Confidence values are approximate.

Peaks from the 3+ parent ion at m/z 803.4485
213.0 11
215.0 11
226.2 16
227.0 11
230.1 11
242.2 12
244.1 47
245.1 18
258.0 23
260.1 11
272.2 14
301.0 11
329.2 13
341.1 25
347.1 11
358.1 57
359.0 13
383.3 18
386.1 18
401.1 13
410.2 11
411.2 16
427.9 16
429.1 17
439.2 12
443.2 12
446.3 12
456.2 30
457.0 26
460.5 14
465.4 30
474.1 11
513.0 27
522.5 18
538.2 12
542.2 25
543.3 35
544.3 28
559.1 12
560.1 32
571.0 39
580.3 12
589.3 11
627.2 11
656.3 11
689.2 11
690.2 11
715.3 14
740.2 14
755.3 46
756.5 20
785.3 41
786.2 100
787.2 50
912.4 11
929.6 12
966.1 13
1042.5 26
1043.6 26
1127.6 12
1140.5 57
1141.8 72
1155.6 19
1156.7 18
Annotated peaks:
272.2 → y2 +PR
543.3 → y5 +ALS
755.3 → y7 +PD
1140.5 → y10 +PC[+57.0215]K
571.0 → y10^2+
715.3 → b6
358.1 → b6^2+
929.6 → b8 +LT
465.4 → b8^2+
1042.5 → b9 +L
1155.6 → b10 +I
341.1 → y3-H2O
912.4 → b8-NH3
627.2 → b5-NH3 or y11^2+
756.5 → y7 13C
Peptide candidates:
* RFWPGALTLILPC[+57.0215]KPDALSPR (high, 99%)
Monoisotopic mass: 2407.3198 Da | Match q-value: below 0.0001 | Protein: Threonylcarbamoyl-AMP synthase (ywlC, P39153)

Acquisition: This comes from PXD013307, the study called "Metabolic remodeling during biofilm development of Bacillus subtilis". Source organism: Bacillus subtilis subsp. subtilis NCIB 3610 = ATCC 6051 = DSM 10. The sample: strain: NCIB 3610; material: pellicle biofilm cells; time: 32 h. Digestion of the proteins employed trypsin. Fragmentation used: HCD. Expect fragment mass errors of up to 0.5 m/z.